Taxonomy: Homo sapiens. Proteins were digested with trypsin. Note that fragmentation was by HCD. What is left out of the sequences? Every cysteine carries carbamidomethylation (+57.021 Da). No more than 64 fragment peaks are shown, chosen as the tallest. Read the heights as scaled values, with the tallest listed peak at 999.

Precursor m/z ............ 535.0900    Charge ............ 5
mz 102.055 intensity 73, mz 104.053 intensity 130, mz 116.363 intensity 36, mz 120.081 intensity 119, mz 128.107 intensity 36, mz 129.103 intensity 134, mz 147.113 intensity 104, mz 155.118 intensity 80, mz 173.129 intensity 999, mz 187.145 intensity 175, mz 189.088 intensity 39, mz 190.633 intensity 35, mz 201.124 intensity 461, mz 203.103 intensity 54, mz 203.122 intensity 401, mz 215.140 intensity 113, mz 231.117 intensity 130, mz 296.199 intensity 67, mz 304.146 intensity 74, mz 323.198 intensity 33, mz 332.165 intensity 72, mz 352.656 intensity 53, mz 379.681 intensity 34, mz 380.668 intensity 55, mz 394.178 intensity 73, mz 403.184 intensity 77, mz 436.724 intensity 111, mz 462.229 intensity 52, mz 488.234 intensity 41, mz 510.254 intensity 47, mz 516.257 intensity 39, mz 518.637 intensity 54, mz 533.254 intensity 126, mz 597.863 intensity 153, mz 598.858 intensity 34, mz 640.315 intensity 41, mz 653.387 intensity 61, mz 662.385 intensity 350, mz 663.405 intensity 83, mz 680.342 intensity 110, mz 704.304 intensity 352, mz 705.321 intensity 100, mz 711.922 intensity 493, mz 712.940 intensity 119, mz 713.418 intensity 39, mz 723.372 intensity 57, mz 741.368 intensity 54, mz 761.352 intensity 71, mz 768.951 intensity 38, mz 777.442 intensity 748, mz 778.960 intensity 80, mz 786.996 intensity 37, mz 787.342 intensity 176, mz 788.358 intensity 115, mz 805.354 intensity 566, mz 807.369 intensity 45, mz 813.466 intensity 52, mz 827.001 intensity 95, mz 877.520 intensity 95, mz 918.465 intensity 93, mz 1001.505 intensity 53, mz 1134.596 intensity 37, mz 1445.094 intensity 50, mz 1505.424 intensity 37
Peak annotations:
  173.129 internal TV-CO
  777.442 y13²⁺
  805.354 b7
  711.922 y12²⁺
  201.124 internal TV
  203.122 internal VM-CO
  704.304 b6
  662.385 y11²⁺
  787.342 b7-H2O
  187.145 internal TI-CO
  597.863 y10²⁺
  129.103 y1-H2O
  104.053 imm M
  231.117 internal VM
  215.140 internal TI
  147.113 y1
  403.184 b7²⁺
  304.146 b2
  102.055 imm E
  394.178 b7-H2O²⁺
  332.165 internal TVM
  653.387 y11-H2O²⁺
  518.637 y13³⁺
  352.656 b6²⁺
  510.254 b9²⁺
  488.234 b4
  189.088 internal ST
What it could be: {"M[Oxidation]RPSTDTITVMVENSHGLRVRKK": 0.90}
Mods: oxidation on M1
Elemental formula: C111H195N37O35S2
Theoretical neutral mass: 2670.4058 Da
Precursor error: +2.9 ppm
Share of listed intensity explained: 72%
Stretches of unproven order: M1-R2, P3-S4, T5-D6, I8-T9, N14-K22